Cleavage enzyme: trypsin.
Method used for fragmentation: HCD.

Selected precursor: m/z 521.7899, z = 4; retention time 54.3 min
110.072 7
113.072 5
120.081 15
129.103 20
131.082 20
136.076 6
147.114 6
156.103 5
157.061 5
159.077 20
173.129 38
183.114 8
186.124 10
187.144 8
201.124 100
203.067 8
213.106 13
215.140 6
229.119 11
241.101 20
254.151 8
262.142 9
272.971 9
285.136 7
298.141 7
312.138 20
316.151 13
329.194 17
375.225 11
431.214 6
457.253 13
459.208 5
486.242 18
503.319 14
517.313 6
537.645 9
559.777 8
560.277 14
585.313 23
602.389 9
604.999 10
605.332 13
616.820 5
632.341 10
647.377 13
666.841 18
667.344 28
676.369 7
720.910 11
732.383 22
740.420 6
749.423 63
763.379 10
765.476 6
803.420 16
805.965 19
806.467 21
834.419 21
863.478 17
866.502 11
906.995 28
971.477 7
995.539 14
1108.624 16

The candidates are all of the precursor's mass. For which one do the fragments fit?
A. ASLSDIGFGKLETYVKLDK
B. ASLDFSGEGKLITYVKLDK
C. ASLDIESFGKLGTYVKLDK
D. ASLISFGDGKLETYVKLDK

The peptide is ASLSDIGFGKLETYVKLDK (A). b and y ion matches: 17 for A, 9 for B, 9 for C and 13 for D.

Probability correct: 0.99
Fragment annotation: 147.11 -> y1 | 262.14 -> y2 | 375.23 -> y3 | 503.32 -> y4 | 602.39 -> y5 | 866.50 -> y7 | 995.54 -> y8 | 1108.62 -> y9 | 647.38 -> y11 2+ | 720.91 -> y12 2+ | 749.42 -> y13 2+ | 805.97 -> y14 2+ | 537.65 -> y14 3+ | 863.48 -> y15 2+ | 907.00 -> y16 2+ | 605.00 -> y16 3+ | 159.08 -> b2 | 129.10 -> y1-H2O | 740.42 -> y13-H2O 2+ | 254.15 -> b3-H2O | 131.08 -> a2 | 298.14 -> int(LSD-H2O) | 316.15 -> int(LSD) | 120.08 -> F immonium | 136.08 -> Y immonium | 605.33 -> y16 3+ isotope | 806.47 -> y14 2+ isotope
Probably co-isolated: DITLFHAMDTLQR [z=3] - 229.12 -> b2 | 517.31 -> y4 | 632.34 -> y5 | 763.38 -> y6 | 834.42 -> y7 | 971.48 -> y8